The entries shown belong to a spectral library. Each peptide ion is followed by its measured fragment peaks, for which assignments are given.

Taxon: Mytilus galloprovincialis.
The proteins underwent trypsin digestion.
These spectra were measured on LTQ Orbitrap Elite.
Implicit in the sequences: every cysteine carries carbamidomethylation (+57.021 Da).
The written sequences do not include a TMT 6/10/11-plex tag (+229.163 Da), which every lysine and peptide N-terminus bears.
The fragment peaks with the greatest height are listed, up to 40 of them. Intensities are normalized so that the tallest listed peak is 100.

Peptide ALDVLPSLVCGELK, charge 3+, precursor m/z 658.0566
BEGIN PEAKS
[133.043, 8] immonium C(cam)
[167.082, 16] int PS-H2O
[185.092, 12] int PS
[218.060, 8] int CG
[230.170, 52] cleaved tag
[251.248, 39]
[253.242, 27]
[253.254, 93]
[273.213, 6] a1
[280.166, 8]
[301.208, 8] b1
[347.103, 13] int CGE
[376.276, 31] y1
[489.359, 18] y2
[529.318, 100] b3
[600.393, 11] y3-H2O
[618.402, 10] y3
[628.386, 81] b4
[675.423, 26] y4
[710.295, 16]
[713.475, 7] a5
[741.471, 84] b5
[835.457, 25] y5
[907.541, 10] b7-H2O
[925.550, 17] b7
[934.518, 9] y6
[1059.688, 8]
[1081.762, 7]
[1206.883, 6]
[1213.295, 6]
[1294.297, 6]
[1304.639, 7]
[1345.260, 7]
[1553.709, 8]
[1586.787, 10]
[1640.636, 8]
[1693.781, 7]
[1723.708, 10]
[1804.404, 8]
[1960.005, 8]
END PEAKS
Confidence: 99%

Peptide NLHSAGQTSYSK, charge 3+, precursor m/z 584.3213
BEGIN PEAKS
[101.070, 6] immonium Q
[110.071, 66] immonium H
[136.076, 16] immonium Y
[159.076, 5] int SA
[223.107, 7]
[230.170, 45] cleaved tag
[253.242, 26]
[253.254, 30]
[255.248, 47]
[255.261, 43]
[259.261, 43]
[259.274, 44]
[316.218, 6] a1
[344.213, 49] b1
[371.167, 6]
[376.275, 25] y1
[429.302, 35] a2
[457.297, 100] b2
[463.307, 57] y2
[566.361, 66] a3
[594.355, 79] b3
[626.370, 30] y3
[635.382, 9]
[651.370, 4]
[653.391, 26] a4
[663.379, 40] b4-H2O
[681.386, 66] b4
[706.417, 15]
[713.402, 37] y4
[724.429, 9] a5
[734.409, 15] b5-H2O
[752.424, 20] b5
[791.437, 4] b6-H2O
[809.447, 38] b6
[814.450, 16] y5
[826.468, 16]
[909.502, 7]
[937.500, 9] b7
[1103.665, 4]
[1165.712, 6]
END PEAKS
Confidence: 99%